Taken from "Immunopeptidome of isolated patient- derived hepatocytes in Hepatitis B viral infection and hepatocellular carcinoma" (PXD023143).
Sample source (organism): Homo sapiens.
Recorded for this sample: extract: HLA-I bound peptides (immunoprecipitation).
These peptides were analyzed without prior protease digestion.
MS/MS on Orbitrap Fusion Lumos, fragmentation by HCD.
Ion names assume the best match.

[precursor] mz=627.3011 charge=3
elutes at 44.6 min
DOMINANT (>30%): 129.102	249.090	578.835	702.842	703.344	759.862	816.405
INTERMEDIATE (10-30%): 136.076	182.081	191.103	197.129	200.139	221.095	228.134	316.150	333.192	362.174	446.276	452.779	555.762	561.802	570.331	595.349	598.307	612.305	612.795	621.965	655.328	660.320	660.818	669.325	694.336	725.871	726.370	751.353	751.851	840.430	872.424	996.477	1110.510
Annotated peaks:
182.081 → y(1) +Y
702.842 → y(12) 2+
759.862 → y(13) 2+ +N
816.405 → y(14) 2+ +L
249.090 → b(2) +M[Oxidation]T
362.174 → b(3) +L
751.353 → y(13)-NH3 2+
221.095 → a(2)
136.076 → Y immonium
703.344 → y(12) 2+ isotope
751.851 → y(13)-NH3 2+ isotope
Peptide call: M[Oxidation]TLNPRAPTDDDKNIY (90%)
Calculated mass: 1878.8782 Da; Precursor error: +1.7 ppm; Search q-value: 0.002; Observed mass: 1878.881 Da